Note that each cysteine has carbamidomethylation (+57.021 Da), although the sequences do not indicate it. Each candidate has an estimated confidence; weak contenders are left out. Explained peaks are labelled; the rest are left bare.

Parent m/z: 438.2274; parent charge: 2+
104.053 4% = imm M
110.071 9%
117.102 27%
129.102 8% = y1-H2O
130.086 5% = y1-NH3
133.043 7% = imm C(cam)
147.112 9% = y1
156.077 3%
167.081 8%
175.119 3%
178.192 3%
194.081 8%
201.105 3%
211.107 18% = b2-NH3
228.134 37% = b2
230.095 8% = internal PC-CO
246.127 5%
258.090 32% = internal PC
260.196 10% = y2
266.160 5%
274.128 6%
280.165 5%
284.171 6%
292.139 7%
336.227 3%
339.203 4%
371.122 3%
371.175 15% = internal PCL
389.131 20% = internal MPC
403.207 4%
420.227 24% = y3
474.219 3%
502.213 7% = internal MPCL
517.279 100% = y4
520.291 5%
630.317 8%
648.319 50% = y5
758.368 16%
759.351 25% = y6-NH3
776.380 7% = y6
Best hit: VQMPCLK, 99%
Modified residues: only the fixed ones | Molecular formula: C37H66N10O10S2 | Bond coverage: 6 of 6 | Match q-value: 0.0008 | Measured neutral mass: 874.440 Da

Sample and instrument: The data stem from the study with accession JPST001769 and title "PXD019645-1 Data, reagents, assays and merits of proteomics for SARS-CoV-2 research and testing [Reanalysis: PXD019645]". Proteolytic enzyme: trypsin. Measurements were performed with Orbitrap Fusion Lumos as the instrument.